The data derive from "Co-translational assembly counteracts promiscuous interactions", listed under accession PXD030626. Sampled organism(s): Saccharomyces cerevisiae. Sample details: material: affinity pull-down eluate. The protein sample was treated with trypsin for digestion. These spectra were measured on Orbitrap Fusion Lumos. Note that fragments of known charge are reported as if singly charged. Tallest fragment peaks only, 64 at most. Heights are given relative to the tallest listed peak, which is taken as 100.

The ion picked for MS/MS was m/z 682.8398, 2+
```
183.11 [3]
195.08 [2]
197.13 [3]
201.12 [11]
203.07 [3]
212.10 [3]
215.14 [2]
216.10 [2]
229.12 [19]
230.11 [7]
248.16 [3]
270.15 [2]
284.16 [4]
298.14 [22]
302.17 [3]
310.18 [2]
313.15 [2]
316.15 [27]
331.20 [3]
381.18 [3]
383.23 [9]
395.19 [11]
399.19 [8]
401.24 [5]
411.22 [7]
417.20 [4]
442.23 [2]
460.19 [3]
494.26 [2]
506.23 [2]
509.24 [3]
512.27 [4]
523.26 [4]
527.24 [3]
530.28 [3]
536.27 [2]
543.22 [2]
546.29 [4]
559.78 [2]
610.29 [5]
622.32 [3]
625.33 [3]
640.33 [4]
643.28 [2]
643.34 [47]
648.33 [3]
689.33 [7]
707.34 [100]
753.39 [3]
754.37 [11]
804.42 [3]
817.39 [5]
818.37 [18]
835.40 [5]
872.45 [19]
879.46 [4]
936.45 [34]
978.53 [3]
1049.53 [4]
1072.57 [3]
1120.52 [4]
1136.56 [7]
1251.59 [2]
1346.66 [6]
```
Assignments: [(248.16, "y2"), (395.19, "y3"), (523.26, "y4"), (610.29, "y5"), (707.34, "y6"), (835.40, "y7"), (936.45, "y8"), (1049.53, "y9"), (1136.56, "y10"), (1251.59, "y11"), (229.12, "b2"), (316.15, "b3"), (530.28, "b5"), (331.20, "y3-CH4SO"), (506.23, "y4-NH3"), (546.29, "y5-CH4SO"), (643.34, "y6-CH4SO"), (689.33, "y6-H2O"), (817.39, "y7-H2O"), (818.37, "y7-NH3"), (872.45, "y8-CH4SO"), (1072.57, "y10-CH4SO"), (559.78, "y10-H2O++"), (298.14, "b3-H2O"), (411.22, "b4-H2O"), (512.27, "b5-H2O"), (640.33, "b6-H2O"), (201.12, "a2"), (197.13, "int(LT-H2O)"), (203.07, "int(DS)"), (212.10, "int(TQ-H2O)"), (215.14, "int(LT)"), (216.10, "int(SQ)"), (230.11, "int(TQ)"), (284.16, "int(SLT-H2O)"), (302.17, "int(SLT)"), (313.15, "int(QPS)"), (417.20, "int(DSLT)"), (460.19, "int(PSQM[Oxidation])")]
Match: LDSLTQPSQM[Oxidation]TK
Match confidence: almost certain
PTMs: oxidation on M10; Formula: C56H97N15O22S; Calculated monoisotopic mass: 1363.6653 Da; Intensity explained: 82%; Bond coverage: 10 of 11; Protein: DNA-directed RNA polymerase I subunit RPA49 (RPA49, Q01080); Residues: 247-258; Species: Saccharomyces cerevisiae; Measured neutral mass: 1363.665 Da; Residues the ladder does not order: T11-K12